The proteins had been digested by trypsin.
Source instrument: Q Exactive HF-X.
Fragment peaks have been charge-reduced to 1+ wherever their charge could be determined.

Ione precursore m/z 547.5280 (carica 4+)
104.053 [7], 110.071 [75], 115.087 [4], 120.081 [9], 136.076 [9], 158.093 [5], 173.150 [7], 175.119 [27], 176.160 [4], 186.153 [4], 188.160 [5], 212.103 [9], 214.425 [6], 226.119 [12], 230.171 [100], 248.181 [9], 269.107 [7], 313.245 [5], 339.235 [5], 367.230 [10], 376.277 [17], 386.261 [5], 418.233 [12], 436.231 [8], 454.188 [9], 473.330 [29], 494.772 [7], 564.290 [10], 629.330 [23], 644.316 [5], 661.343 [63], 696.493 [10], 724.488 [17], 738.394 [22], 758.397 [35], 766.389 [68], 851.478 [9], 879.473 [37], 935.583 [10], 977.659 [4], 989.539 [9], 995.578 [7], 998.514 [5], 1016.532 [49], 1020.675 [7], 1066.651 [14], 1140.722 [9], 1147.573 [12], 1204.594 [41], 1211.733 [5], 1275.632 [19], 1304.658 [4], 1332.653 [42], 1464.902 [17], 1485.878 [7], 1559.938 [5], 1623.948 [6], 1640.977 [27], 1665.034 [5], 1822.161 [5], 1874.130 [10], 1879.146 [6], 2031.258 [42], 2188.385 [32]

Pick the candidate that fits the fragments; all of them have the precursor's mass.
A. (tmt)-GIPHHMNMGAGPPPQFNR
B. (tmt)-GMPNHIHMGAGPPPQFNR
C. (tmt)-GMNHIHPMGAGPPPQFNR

Best fit: B
The b and y ions that match come to 10 for A, 14 for B and 11 for C.

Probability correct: 99%
Peaks accounted for:
m/z 104.053: immonium M
m/z 110.071: immonium H
m/z 120.081: immonium F
m/z 158.093: y1-17
m/z 175.119: y1
m/z 212.103: int(PN)
m/z 226.119: int(PQ)
m/z 230.171: cleaved tag
m/z 269.107: int(HM)
m/z 418.233: b2
m/z 436.231: y3
m/z 564.290: y4
m/z 629.330: b4
m/z 644.316: y5-17
m/z 661.343: y5
m/z 738.394: a5
m/z 758.397: y6
m/z 766.389: b5
m/z 851.478: a6
m/z 879.473: b6
m/z 998.514: b7-18
m/z 1016.532: b7
m/z 1147.573: b8
m/z 1204.594: b9
m/z 1275.632: b10
m/z 1304.658: a11
m/z 1332.653: b11